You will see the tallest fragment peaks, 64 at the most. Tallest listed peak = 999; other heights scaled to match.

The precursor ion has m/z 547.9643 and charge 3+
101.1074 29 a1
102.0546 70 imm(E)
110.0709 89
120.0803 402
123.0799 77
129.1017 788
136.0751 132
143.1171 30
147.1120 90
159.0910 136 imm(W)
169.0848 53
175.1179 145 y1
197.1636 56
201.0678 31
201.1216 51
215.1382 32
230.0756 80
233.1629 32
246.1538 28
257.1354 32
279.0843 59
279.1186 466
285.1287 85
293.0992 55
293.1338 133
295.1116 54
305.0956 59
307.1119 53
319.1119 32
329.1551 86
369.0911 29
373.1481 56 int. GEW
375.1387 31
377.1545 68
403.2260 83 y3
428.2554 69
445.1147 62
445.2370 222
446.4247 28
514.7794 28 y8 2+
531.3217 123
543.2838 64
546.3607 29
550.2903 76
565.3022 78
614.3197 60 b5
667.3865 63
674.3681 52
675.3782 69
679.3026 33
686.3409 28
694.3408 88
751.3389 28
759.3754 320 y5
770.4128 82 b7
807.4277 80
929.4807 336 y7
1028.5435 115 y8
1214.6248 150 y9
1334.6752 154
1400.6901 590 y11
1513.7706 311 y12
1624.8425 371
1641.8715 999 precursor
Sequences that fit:
  KLGEWVGLC[Carbamidomethyl]K[Crotonyl]IDR (0.80)

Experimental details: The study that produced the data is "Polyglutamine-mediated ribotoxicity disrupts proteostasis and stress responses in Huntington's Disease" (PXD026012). Organisms in this study: Homo sapiens and Mus musculus. Experimental condition: method: HCD, Orbitrap MS/MS peak list (MaxQuant). Digestion: trypsin. These are deconvoluted peaks, so an ion of higher charge, the precursor included, can appear at its 1+ m/z.